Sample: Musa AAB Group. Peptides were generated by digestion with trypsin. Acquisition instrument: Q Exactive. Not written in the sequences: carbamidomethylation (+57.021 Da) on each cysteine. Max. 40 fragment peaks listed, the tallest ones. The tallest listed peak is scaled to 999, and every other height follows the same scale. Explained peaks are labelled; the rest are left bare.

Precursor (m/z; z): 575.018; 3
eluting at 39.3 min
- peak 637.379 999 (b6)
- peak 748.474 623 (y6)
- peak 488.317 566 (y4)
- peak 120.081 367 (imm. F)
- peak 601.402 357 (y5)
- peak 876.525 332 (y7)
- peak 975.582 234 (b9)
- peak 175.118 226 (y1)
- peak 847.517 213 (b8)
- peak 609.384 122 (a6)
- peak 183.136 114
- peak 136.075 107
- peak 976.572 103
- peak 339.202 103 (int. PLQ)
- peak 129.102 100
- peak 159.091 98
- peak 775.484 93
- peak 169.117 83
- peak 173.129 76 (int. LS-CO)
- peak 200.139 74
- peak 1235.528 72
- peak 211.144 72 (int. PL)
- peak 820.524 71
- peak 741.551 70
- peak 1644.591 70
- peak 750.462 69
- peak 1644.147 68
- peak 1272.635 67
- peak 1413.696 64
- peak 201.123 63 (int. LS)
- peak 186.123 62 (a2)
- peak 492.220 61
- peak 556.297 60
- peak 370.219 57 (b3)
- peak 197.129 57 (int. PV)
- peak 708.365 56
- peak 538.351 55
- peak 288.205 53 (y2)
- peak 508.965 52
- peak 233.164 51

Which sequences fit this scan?
#1 NVRPVAPLQFLSILR | almost certain